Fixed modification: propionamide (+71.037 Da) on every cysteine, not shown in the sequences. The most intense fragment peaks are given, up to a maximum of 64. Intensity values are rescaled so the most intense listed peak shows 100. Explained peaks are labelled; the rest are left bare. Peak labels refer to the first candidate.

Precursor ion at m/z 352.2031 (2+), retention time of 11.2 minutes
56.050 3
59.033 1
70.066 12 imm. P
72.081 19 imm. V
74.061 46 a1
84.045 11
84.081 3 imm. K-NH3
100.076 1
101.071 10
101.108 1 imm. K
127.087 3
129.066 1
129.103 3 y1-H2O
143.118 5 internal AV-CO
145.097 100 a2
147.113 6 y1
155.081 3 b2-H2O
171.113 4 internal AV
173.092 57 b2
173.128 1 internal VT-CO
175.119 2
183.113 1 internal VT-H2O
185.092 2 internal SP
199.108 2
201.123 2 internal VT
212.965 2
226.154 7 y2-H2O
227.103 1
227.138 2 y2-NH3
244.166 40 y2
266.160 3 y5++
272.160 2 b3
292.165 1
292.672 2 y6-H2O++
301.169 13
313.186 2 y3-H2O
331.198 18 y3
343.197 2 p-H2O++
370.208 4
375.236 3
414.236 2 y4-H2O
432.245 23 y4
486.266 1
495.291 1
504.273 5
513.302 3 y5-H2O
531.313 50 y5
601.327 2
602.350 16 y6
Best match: TAVTSPK
Estimated probability: 99%
Chemical formula: C30H54N8O11
Error: +0.6 ppm
Share of listed intensity explained: 86%
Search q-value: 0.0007
From protein: Retinol dehydrogenase 16 (all-trans) (RDH16, A0A3Q1N166)
Position in protein: 234-240
Species: Bos taurus

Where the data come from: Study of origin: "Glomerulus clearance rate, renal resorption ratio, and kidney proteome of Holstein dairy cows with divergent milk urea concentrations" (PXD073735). The sample was obtained from Bos taurus. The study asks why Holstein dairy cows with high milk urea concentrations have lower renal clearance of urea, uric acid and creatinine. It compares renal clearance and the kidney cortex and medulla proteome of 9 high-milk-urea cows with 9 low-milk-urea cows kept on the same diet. Sample details: strain: German Holstein; material: kidney cortex and medulla; medium: total mixed ration, 15% crude protein. The digest was prepared with trypsin. Tandem mass spectra were obtained on Q Exactive HF.